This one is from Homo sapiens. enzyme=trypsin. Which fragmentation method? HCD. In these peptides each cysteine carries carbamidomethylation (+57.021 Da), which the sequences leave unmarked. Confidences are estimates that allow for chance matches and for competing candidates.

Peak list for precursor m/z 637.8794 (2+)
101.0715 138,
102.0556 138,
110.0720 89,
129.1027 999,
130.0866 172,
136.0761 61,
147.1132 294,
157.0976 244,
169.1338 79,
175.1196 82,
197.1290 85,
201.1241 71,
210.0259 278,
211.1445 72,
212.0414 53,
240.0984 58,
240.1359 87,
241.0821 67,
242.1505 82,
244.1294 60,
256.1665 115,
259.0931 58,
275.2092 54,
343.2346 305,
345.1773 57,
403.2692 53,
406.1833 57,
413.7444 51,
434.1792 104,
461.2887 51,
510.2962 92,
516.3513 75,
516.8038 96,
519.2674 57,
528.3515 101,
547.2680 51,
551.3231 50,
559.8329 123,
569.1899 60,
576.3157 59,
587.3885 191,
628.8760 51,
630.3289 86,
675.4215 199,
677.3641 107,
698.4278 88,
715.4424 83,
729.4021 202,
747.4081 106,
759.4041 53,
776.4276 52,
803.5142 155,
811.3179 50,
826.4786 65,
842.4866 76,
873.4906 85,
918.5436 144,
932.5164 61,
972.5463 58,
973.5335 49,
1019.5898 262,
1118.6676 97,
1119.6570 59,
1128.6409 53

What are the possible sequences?
1) GVVTDKFGKPVK: 0.99

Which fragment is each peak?
| m/z | ion |
|---|---|
| 129.1027 | a2 |
| 130.0866 | y1-NH3 |
| 147.1132 | y1 |
| 157.0976 | b2 |
| 169.1338 | int(PV-CO) |
| 197.1290 | int(PV) |
| 201.1241 | int(VT) |
| 244.1294 | int(DK) |
| 256.1665 | b3 |
| 343.2346 | y3 |
| 345.1773 | int(TDK) |
| 461.2887 | int(KFGK) |
| 510.2962 | y9²⁺ |
| 528.3515 | y5 |
| 551.3231 | y10-NH3²⁺ |
| 559.8329 | y10²⁺ |
| 628.8760 | p-H2O²⁺ |
| 675.4215 | y6 |
| 729.4021 | b7-H2O |
| 747.4081 | b7 |
| 803.5142 | y7 |
| 918.5436 | y8 |
| 932.5164 | b9 |
| 1019.5898 | y9 |
| 1118.6676 | y10 |
| 1128.6409 | b11 |

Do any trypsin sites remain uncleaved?
Number missed: 1, directly after K6.

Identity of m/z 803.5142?
It is y7 at m/z 803.5142: the last 7 residues (KFGKPVK), charge 1+.

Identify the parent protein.
Carboxypeptidase Z (CPZ, Q66K79), residues 508 to 519.

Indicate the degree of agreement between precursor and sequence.
Calculation gives m/z 637.8770, hence an error of +3.8 ppm.